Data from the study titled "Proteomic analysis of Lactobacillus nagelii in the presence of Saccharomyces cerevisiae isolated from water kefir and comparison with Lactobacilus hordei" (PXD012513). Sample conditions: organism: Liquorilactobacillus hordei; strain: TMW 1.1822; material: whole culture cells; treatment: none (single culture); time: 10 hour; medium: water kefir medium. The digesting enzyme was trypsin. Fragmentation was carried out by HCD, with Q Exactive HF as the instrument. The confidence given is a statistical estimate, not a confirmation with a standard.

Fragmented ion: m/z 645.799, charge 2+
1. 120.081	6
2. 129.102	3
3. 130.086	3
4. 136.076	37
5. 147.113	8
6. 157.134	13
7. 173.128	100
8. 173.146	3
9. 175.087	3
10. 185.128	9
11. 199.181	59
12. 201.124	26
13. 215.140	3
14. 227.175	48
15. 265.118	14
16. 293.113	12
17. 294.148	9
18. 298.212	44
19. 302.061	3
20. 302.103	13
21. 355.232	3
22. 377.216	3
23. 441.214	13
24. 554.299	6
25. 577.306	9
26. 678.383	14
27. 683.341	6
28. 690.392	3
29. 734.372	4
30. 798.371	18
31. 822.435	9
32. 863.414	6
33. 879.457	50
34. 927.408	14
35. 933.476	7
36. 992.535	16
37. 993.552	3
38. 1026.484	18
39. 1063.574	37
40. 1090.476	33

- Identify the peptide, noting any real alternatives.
  SIYEDELFM(ox)K 0.99

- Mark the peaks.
  147.113 y1; 294.148 y2; 441.214 y3; 554.299 y4; 683.341 y5; 798.371 y6; 927.408 y7; 1090.476 y8; 201.124 b2; 129.102 y1-H2O; 130.086 y1-NH3; 377.216 y3-CH4SO; 734.372 y6-CH4SO; 863.414 y7-CH4SO; 173.128 a2; 265.118 YE-CO internal; 293.113 YE internal; 120.081 Imm-F; 136.076 Imm-Y
Probable co-eluting peptide: LIALGGSPYATVK/2 at m/z 645.38, with 227.175 b2; 298.212 b3; 678.383 y6; 822.435 y8; 879.457 y9; 992.535 y10; 1063.574 y11